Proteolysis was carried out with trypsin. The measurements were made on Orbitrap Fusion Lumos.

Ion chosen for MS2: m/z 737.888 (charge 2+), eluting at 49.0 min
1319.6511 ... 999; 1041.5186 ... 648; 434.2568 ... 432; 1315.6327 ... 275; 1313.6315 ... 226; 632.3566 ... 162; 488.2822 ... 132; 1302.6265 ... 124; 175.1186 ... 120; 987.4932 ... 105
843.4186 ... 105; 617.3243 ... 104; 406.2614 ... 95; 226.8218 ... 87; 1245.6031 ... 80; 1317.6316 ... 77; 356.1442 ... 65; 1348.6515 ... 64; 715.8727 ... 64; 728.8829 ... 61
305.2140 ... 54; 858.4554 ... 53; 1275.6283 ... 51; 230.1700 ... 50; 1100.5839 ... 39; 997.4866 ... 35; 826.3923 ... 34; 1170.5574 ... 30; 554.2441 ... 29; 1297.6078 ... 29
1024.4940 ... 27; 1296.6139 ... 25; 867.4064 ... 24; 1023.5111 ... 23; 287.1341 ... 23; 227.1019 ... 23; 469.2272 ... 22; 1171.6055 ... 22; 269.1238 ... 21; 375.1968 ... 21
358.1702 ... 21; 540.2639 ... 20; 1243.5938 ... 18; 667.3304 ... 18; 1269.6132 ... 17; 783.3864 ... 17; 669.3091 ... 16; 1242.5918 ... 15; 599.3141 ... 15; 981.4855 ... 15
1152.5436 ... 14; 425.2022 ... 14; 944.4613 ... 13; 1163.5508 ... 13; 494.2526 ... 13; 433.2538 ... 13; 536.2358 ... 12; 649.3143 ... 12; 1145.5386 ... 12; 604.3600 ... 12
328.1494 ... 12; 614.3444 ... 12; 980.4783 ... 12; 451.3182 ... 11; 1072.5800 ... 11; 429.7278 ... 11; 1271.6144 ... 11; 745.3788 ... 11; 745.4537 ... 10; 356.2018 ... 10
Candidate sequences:
1) (tmtpro)-EPTPEELAER [99%]
Mods: a TMTpro tag on the N-terminus; Calculated mass: 1473.7636 Da; Share of listed intensity explained: 51%; Cleavages seen: 8 of 9; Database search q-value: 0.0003; Order taken from the database: P4-E5
Ion assignments:
175.1186 → y1
227.1019 → int(PE)
287.1341 → y2-NH3
305.2140 → whole tag
328.1494 → int(TPE)
356.1442 → int(PEE)
358.1702 → y3-NH3
375.1968 → y3
406.2614 → a1
425.2022 → int(PTPE)
434.2568 → b1
469.2272 → int(PEEL)
488.2822 → y4
540.2639 → int(PEELA)
554.2441 → int(PTPEE)
599.3141 → y5-H2O
604.3600 → a3
614.3444 → b3-H2O
617.3243 → y5
632.3566 → b3
667.3304 → int(PTPEEL)
669.3091 → int(PEELAE)
728.8829 → p-H2O^2+
826.3923 → y7-NH3
843.4186 → y7
858.4554 → b5
944.4613 → y8
987.4932 → b6
1023.5111 → y9-H2O
1024.4940 → y9-NH3
1041.5186 → y9
1072.5800 → a7
1100.5839 → b7
1171.6055 → b8